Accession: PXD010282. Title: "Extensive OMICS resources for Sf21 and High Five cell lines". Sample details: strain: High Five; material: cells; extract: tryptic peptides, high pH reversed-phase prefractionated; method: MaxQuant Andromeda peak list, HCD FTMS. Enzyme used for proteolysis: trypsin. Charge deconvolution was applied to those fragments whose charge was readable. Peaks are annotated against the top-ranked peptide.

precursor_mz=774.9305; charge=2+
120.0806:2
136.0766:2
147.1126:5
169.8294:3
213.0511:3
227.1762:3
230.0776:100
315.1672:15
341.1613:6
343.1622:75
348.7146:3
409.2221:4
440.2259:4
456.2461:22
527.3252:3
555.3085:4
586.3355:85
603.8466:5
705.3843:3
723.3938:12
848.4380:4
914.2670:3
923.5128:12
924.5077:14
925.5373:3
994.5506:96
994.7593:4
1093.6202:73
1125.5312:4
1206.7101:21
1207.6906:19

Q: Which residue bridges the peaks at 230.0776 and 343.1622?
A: gap=113.0846; residue=leucine or isoleucine (L/I); residue mass=113.0841

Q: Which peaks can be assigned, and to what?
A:
ion	m/z
y1 +K	147.1126
y5	586.3355
y6 +H	723.3938
y8 +SL	923.5128
y9 +A	994.5506
y10 +V	1093.6202
y11 +L	1206.7101
y11^2	603.8466
b2 +DN	230.0776
b3 +I	343.1622
b4 +L	456.2461
b5 +V	555.3085
b2-NH3	213.0511
a3	315.1672
internal IL	227.1762
internal PGW	341.1613
internal ASLH	409.2221

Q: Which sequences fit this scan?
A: DNILVASLHPGWVK (confidence 0.99)